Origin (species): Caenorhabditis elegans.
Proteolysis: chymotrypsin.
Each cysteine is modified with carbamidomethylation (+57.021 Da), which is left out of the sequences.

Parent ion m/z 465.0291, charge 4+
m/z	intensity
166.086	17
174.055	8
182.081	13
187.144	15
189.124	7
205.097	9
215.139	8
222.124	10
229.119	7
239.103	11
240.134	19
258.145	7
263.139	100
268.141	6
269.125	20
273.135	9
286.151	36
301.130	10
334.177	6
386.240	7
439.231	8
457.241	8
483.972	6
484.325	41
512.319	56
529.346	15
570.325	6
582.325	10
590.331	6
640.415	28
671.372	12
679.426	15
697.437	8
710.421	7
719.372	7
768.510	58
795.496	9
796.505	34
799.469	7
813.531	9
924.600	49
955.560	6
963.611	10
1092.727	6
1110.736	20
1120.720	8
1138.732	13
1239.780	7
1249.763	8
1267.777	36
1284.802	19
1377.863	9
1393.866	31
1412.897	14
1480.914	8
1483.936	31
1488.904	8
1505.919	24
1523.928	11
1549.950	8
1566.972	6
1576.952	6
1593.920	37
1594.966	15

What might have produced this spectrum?
ERLIKGVKTIEKQAPF [almost certain, 99%]

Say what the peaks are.
| m/z | ion |
|---|---|
| 166.086 | y1 |
| 263.139 | y2 |
| 334.177 | y3 |
| 590.331 | y5 |
| 719.372 | y6 |
| 286.151 | b2 |
| 512.319 | b4 |
| 640.415 | b5 |
| 697.437 | b6 |
| 796.505 | b7 |
| 924.600 | b8 |
| 1138.732 | b10 |
| 1267.777 | b11 |
| 1523.928 | b13 |
| 1594.966 | b14 |
| 268.141 | b2-H2O |
| 269.125 | b2-NH3 |
| 679.426 | b6-H2O |
| 1120.720 | b10-H2O |
| 1249.763 | b11-H2O |
| 1377.863 | b12-H2O |
| 1505.919 | b13-H2O |
| 1576.952 | b14-H2O |
| 484.325 | a4 |
| 768.510 | a7 |
| 1110.736 | a10 |
| 1239.780 | a11 |
| 1566.972 | a14 |
| 187.144 | int TI-CO |
| 215.139 | int TI |
| 240.134 | int EK-H2O |
| 258.145 | int EK |
| 386.240 | int GVKT |
| 457.241 | int EKQA |

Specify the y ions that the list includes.
y1, y2, y3, y5 and y6.

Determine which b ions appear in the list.
b2, b4, b5, b6, b7, b8, b10, b11, b13 and b14.

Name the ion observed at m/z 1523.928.
What appears at m/z 1523.928 is b13, namely the first 13 residues (ERLIKGVKTIEKQ), charge 1+.